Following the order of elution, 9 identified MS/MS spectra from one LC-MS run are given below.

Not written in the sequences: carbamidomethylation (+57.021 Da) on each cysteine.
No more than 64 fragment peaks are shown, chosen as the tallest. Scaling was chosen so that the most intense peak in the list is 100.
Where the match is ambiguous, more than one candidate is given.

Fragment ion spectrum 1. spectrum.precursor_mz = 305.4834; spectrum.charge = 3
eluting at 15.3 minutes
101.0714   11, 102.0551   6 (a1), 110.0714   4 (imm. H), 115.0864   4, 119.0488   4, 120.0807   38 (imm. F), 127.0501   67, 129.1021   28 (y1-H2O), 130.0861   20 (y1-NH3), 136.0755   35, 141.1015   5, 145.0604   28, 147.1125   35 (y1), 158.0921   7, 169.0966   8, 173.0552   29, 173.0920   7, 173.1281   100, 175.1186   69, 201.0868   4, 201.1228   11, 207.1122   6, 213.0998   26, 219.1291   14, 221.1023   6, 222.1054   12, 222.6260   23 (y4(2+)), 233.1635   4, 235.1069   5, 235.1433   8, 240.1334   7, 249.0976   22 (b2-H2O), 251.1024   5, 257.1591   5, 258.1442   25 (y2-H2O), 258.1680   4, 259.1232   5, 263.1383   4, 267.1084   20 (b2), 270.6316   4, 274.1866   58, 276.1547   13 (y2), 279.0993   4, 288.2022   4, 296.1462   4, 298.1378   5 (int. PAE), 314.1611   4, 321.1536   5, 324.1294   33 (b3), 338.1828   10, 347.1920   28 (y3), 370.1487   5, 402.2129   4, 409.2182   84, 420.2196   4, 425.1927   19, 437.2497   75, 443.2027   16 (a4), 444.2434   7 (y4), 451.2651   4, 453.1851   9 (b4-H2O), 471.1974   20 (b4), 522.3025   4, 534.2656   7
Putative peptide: EHGFPAEK - very strong

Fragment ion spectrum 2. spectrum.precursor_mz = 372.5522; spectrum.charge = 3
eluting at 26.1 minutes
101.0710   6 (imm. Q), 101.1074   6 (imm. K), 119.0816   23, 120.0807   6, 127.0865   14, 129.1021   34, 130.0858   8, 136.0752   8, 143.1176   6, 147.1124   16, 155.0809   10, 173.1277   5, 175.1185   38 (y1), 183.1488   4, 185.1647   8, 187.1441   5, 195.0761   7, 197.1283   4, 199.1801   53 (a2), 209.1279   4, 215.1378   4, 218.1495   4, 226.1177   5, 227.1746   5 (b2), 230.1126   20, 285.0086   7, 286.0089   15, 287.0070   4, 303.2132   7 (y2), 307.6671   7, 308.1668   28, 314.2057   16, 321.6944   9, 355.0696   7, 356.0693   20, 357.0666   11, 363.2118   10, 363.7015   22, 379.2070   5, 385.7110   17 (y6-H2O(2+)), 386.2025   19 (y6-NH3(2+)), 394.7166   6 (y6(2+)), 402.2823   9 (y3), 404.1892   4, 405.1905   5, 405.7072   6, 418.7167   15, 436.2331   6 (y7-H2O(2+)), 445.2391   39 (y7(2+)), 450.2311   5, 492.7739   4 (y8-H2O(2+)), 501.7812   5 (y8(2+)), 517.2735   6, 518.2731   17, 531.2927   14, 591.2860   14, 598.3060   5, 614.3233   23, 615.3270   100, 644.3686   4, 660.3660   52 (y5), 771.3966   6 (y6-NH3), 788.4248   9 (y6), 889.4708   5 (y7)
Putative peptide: LITQEEVKR - very strong

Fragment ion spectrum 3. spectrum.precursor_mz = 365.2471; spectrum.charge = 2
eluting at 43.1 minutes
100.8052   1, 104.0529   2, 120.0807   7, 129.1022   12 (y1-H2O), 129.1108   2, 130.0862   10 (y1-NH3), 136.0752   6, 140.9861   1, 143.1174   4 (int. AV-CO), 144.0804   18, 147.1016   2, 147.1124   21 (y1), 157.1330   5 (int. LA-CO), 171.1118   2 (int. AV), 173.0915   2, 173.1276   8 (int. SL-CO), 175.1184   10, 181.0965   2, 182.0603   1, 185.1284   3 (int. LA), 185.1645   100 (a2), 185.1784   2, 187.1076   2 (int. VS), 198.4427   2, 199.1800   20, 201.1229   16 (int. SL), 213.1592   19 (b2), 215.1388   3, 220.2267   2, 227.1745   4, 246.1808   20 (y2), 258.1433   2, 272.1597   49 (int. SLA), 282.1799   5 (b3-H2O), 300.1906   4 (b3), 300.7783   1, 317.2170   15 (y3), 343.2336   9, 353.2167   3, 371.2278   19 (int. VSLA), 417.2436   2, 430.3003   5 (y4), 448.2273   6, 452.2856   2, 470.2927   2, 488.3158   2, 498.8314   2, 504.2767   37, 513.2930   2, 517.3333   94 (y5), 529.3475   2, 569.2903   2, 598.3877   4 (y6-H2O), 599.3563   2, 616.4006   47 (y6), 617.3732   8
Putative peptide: IVSLAVK - very strong

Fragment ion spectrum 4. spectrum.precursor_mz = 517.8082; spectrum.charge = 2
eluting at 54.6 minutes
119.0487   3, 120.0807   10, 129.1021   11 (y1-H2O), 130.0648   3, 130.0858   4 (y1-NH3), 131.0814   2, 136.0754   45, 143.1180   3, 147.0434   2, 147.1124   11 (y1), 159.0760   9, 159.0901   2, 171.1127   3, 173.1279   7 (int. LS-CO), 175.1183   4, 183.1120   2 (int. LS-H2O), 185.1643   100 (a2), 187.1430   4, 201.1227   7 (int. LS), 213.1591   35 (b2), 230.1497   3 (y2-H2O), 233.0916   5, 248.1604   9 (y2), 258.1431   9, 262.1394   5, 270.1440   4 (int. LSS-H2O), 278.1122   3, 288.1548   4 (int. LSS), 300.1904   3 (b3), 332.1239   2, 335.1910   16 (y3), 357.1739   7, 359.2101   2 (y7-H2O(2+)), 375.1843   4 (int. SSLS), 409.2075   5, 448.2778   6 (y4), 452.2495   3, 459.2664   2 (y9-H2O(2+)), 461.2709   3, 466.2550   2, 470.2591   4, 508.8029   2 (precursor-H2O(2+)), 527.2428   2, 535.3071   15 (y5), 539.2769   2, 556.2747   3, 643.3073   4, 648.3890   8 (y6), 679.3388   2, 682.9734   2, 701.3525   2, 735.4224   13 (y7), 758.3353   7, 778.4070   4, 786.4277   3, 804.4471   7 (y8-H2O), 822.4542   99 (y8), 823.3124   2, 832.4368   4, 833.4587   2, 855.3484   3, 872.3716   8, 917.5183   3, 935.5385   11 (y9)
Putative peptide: VLSSLSISTK - very strong

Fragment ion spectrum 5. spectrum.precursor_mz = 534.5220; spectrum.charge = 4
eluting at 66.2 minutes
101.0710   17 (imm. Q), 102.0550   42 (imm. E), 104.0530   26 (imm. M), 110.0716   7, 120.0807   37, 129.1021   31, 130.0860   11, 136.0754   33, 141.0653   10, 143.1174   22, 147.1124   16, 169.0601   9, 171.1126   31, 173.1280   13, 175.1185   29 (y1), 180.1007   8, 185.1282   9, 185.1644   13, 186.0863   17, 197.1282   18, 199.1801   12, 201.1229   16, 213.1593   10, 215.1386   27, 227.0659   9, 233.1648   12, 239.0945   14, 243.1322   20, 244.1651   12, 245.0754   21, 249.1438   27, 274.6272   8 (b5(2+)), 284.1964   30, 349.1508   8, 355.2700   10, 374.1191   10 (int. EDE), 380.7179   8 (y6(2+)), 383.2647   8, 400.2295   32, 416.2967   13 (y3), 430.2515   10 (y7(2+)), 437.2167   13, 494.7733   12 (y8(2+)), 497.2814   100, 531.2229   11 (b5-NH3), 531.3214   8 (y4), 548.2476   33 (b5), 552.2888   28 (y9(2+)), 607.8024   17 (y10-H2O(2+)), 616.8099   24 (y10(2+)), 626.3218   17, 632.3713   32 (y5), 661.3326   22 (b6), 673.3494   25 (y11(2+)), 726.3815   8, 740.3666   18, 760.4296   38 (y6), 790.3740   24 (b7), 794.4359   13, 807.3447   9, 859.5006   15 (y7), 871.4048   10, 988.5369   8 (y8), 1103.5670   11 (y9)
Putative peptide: KGM(ox)SQLELEDEVQTDLKR - very strong
Likely co-fragmented peptide: VALVYGQMNEPPGAR/3 at m/z 534.61, with b2 (171.1126), b3 (284.1964), b4 (383.2647), y4 (400.2295), y5 (497.2814), y6 (626.3218), y7 (740.3666), y8 (871.4048)

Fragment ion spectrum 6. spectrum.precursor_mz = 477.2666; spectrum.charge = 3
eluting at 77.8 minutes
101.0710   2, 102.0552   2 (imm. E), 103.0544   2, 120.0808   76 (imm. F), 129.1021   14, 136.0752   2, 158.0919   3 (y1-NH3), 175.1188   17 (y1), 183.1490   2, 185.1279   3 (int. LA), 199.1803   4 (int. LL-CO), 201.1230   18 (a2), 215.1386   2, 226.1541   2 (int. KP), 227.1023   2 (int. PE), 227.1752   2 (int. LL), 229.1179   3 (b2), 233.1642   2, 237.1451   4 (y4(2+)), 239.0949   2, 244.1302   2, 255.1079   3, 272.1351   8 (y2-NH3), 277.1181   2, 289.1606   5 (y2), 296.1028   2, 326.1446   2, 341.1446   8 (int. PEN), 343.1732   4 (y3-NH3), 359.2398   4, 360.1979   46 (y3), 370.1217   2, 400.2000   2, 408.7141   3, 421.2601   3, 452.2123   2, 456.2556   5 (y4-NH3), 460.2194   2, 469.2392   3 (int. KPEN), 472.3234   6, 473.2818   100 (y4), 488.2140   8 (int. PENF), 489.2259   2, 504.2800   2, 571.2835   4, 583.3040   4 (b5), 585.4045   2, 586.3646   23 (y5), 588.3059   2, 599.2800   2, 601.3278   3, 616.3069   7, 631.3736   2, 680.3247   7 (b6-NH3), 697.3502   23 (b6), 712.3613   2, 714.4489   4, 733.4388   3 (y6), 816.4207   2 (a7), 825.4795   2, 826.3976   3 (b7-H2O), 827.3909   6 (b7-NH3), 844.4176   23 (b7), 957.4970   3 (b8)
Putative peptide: DLKPENFLLANR - very strong

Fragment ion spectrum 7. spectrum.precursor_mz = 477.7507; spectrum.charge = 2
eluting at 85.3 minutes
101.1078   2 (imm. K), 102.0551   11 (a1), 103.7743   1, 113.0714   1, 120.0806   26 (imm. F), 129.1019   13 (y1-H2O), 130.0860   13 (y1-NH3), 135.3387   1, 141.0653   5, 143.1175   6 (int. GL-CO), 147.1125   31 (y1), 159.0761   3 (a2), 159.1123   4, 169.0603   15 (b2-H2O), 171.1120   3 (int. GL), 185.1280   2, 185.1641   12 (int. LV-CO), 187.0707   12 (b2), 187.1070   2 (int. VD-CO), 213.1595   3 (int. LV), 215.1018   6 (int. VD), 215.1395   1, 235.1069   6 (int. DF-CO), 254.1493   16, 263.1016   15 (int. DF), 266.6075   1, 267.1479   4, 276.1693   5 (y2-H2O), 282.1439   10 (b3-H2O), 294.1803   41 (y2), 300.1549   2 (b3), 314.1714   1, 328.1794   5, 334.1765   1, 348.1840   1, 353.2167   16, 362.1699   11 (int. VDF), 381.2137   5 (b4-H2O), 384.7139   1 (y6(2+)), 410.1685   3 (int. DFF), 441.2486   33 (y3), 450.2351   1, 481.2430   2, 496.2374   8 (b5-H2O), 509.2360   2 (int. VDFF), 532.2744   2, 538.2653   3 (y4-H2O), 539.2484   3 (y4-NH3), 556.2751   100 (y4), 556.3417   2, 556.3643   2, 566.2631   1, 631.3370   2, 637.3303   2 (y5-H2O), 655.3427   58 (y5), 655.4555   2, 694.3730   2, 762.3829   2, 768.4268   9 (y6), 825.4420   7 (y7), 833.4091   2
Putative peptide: EGLVDFFK - very strong

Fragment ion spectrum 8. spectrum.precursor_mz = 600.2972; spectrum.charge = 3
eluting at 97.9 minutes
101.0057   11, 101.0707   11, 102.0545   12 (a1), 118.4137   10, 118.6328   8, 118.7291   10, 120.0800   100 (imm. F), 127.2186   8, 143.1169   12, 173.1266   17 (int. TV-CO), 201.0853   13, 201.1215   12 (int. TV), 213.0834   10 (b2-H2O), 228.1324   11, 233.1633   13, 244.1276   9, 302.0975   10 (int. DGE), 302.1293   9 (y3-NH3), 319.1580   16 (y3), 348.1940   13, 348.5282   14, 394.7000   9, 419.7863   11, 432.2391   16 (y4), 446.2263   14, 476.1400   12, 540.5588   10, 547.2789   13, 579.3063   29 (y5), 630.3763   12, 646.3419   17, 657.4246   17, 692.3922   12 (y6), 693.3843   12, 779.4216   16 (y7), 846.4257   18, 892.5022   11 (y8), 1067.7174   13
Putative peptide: ETVDGEEFLSLFIDGK - strong

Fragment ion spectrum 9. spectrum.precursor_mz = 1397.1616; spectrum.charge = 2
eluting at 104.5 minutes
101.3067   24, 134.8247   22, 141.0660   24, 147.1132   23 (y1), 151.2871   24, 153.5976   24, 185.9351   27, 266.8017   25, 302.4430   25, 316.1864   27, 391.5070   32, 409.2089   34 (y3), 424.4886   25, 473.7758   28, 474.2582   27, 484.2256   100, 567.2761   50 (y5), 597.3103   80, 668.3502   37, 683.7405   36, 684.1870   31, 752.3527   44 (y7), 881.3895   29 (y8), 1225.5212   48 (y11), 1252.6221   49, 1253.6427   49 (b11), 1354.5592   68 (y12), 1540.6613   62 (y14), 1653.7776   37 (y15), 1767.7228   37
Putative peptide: LEELLADLENLSVEEQSEGQSAFDK - strong

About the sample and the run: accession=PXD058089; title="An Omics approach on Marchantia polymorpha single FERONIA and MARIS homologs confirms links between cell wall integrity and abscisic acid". The specimen is from Marchantia polymorpha. Peptides were produced with trypsin as the protease. Measured on Q Exactive Plus (HCD).